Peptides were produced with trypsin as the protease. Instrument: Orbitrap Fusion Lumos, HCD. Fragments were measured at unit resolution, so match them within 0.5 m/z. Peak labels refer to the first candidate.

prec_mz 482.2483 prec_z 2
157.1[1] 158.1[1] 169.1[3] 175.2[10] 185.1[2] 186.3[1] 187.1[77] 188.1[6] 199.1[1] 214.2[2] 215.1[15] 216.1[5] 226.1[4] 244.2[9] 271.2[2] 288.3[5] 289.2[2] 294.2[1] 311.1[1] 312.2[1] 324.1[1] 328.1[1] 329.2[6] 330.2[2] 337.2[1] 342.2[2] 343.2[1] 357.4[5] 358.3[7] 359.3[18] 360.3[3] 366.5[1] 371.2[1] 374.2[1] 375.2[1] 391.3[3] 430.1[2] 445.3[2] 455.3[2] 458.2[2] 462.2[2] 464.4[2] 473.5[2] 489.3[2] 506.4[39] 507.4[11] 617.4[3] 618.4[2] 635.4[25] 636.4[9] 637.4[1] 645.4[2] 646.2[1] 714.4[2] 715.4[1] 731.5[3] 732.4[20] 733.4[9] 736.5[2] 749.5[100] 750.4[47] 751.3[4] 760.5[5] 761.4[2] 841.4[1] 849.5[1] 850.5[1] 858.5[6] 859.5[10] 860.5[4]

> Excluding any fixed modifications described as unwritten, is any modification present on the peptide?
No, none to report.

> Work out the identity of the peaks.
y6 (749.5), a2 (187.1), y6 13C (750.4), y4 (506.4), y5 (635.4), y6-NH3 (732.4), y3 (359.3), b2 (215.1), y4 13C (507.4), y1 (175.2), y5 13C (636.4), y6-NH3 13C (733.4), b3 (329.2), y2 (288.3), y3 13C (360.3), y5-H2O (617.4), y6-H2O (731.5), y2-NH3 (271.2), b4 (458.2)

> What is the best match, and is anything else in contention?
DVNEFALR
ID confidence: near certain

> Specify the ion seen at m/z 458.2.
m/z 458.2 is b4: the first 4 residues (DVNE), charge 1+.

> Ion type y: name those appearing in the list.
y1, y2, y3, y4, y5 and y6.